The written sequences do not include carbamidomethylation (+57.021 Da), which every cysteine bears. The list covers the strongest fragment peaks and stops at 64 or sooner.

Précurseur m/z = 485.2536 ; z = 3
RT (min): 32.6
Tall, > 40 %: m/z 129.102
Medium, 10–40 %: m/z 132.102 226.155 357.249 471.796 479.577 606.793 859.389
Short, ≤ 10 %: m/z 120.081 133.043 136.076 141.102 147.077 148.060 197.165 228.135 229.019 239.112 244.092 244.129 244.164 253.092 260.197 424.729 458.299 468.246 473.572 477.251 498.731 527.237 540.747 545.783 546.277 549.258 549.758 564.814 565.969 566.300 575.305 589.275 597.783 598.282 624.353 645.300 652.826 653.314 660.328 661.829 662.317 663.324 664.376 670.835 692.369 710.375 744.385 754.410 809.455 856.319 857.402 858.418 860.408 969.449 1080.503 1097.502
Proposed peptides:
- KLNECVDHTPKL, 0.99
Modifications: only the fixed ones
Chemical formula: C62H104N18O20S
Calculated monoisotopic mass: 1452.7395 Da
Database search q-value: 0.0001
Neutral mass: 1452.739 Da
Stretches of unproven order: E4-C5
Fragment ions:
y1: 132.102
immonium C(cam): 133.043
y2: 260.197
y3: 357.249
y4: 458.299
b4-NH3: 468.246
precursor-NH3(3+): 479.577
b8(2+): 498.731
b9-NH3(2+): 540.747
b9(2+): 549.258
y9(2+): 549.758
b10-NH3(2+): 589.275
b10(2+): 597.783
y10-NH3(2+): 598.282
y10(2+): 606.793
b5: 645.300
b11-H2O(2+): 652.826
b11-NH3(2+): 653.314
b11(2+): 661.829
y11(2+): 663.324
y6-H2O: 692.369
y6: 710.375
b6: 744.385
y7: 809.455
b7: 859.389
y9-H2O: 1080.503
b9: 1097.502

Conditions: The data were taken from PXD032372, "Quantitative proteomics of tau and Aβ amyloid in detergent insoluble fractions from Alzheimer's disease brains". Derived from Homo sapiens. Recorded for this sample: material: frontal cortex; clinical group: Alzheimer's disease. The protein sample was treated with Lys-N for digestion. The instrument was Orbitrap Eclipse, and the fragmentation method was HCD.